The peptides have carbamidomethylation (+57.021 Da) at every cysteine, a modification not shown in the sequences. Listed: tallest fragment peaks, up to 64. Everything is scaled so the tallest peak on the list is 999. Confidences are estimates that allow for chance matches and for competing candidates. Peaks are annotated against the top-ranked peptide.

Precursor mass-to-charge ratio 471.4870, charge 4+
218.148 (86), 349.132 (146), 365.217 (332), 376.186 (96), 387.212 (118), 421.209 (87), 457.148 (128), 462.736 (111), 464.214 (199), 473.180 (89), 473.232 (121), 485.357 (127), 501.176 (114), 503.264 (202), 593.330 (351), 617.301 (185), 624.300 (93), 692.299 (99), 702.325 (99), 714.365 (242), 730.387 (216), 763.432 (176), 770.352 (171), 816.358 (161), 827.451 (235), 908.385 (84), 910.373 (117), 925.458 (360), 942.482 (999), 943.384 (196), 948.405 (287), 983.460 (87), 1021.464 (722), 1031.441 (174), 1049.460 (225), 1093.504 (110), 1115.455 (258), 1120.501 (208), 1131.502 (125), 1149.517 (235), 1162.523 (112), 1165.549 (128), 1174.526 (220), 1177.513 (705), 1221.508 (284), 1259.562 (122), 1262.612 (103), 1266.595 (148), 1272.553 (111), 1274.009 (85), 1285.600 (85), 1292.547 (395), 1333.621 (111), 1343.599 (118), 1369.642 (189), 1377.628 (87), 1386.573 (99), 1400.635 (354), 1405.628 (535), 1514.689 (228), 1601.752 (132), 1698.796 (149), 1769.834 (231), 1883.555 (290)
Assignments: 218.148 -> y2 +AK, 365.217 -> y3 +F, 593.330 -> y5 +DI, 763.432 -> y7 +GL, 1400.635 -> y13, 1514.689 -> y14 +N, 1698.796 -> y16 +AL, 1769.834 -> y17 +A, 948.405 -> b9, 1049.460 -> b10 +T, 1120.501 -> b11 +A, 1177.513 -> b12 +G, 1405.628 -> b14 +LD, 692.299 -> y13-NH3(2+), 816.358 -> b8-H2O, 1031.441 -> b10-H2O, 1021.464 -> a10, 1149.517 -> a12, 1377.628 -> a14, 376.186 -> internal DIF
First choice: LAALNPESNTAGLDIFAK, carrying a calcium ion in place of two protons (+37.947 Da) at an undetermined site
Assignment confidence: 90%
Close rivals: none found
Protein match: Chloride intracellular channel protein 1 (CLIC1, O00299)
Location: 96-113
Species: Homo sapiens

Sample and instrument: Source organism: Homo sapiens. The study asks how hypoxia promotes glycolysis beyond HIF-1-driven transcription of glycolytic enzymes. Rate-limiting glycolytic enzymes were immunoprecipitated from Caco-2 intestinal epithelial cells kept in normoxia or hypoxia (1% O2), and their interactomes were analysed by mass spectrometry. Conditions of this sample: strain: Caco-2; material: cells. Digestion enzyme: trypsin. Mass spectrometer: Q Exactive. These are deconvoluted peaks, so an ion of higher charge, the precursor included, can appear at its 1+ m/z.